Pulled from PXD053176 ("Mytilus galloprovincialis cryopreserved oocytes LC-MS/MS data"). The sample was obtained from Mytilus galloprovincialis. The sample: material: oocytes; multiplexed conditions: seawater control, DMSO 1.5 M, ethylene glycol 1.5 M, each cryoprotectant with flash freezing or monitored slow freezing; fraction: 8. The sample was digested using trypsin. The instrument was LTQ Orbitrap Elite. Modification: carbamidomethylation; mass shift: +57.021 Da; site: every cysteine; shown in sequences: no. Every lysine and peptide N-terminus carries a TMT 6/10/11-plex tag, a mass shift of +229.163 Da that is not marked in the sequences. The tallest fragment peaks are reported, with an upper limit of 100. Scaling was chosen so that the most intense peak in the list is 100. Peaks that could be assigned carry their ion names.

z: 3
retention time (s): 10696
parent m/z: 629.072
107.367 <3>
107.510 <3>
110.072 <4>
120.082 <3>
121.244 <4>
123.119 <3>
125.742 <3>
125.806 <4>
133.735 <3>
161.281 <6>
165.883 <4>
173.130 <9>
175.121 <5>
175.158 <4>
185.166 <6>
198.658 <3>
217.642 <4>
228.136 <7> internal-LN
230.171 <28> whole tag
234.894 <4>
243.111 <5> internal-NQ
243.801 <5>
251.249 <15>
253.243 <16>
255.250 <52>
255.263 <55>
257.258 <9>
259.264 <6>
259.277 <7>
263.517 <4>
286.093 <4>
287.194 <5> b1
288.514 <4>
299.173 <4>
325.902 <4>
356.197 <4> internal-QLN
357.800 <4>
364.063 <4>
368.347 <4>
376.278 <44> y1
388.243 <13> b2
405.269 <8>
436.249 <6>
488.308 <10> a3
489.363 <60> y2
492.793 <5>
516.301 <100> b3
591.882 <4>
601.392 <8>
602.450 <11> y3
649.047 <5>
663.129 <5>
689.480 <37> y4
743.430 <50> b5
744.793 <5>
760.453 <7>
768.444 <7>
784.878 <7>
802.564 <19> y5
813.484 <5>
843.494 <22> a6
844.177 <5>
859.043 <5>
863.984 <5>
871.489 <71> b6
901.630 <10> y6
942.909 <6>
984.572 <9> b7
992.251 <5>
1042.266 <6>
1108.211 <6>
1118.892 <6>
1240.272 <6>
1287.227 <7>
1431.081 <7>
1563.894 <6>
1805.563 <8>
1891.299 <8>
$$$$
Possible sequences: {"GTQLNQIVISILK": 0.99}
Elemental formula: C80[13C]8H155N19[15N]2O23 | Explained intensity: 54% | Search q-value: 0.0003 | Protein's organism: Mytilus galloprovincialis | Observed mass: 1884.194 Da